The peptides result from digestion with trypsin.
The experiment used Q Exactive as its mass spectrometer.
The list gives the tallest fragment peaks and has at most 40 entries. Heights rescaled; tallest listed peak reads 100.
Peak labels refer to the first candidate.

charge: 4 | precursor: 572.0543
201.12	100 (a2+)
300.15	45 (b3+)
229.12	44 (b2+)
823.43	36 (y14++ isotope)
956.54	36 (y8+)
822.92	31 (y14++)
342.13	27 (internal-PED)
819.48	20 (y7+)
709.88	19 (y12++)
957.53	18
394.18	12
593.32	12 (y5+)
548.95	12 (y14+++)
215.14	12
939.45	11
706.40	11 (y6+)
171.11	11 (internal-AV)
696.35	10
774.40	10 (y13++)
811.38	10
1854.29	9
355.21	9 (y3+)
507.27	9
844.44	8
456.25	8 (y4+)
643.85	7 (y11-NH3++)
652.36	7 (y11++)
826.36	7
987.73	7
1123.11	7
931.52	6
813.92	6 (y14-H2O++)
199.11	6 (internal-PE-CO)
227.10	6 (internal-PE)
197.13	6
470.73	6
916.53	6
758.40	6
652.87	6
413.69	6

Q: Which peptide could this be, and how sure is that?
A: DLAVELPEDSFIHILHTHAK
ID confidence: 99%
Next best: none

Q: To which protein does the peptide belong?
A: GPAT/DHAPAT C-terminal domain-containing protein (MEDL_52059, A0A8S3U0F5), residues 41 to 60.

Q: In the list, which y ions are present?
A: y3, y4, y5, y6, y7, y8, y11, y12, y13 and y14.

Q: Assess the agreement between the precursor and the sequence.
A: Calc. m/z 572.0536, error +1.3 ppm.

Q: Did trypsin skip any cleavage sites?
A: No.